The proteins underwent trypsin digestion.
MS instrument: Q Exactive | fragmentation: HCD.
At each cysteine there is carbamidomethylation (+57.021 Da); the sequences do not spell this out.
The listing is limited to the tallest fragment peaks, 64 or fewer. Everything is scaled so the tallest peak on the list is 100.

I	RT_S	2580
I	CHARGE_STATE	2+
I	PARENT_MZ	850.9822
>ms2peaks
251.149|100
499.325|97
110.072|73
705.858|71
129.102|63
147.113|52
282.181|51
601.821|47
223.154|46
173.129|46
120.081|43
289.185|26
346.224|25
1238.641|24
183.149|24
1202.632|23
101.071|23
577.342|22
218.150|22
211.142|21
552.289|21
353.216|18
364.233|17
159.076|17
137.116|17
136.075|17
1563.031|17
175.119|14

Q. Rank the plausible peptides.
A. HLLVNHFNAGVPLAAK
Confidence: 99%

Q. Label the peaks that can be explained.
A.
- imm. H, 110.07
- imm. F, 120.08
- y1-H2O, 129.10
- y1, 147.11
- PL-CO internal, 183.15
- PL internal, 211.14
- y2, 218.15
- a2, 223.15
- b2, 251.15
- PLA internal, 282.18
- y3, 289.19
- b3-H2O, 346.22
- PLAA internal, 353.22
- b3, 364.23
- y5, 499.33
- b10²⁺, 552.29
- b5, 577.34
- b11²⁺, 601.82
- b11, 1202.63
- y12, 1238.64

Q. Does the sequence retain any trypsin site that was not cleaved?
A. There are none.

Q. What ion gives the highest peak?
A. Peak at m/z 251.149, assigned b2: the first 2 residues (HL), charge 1+.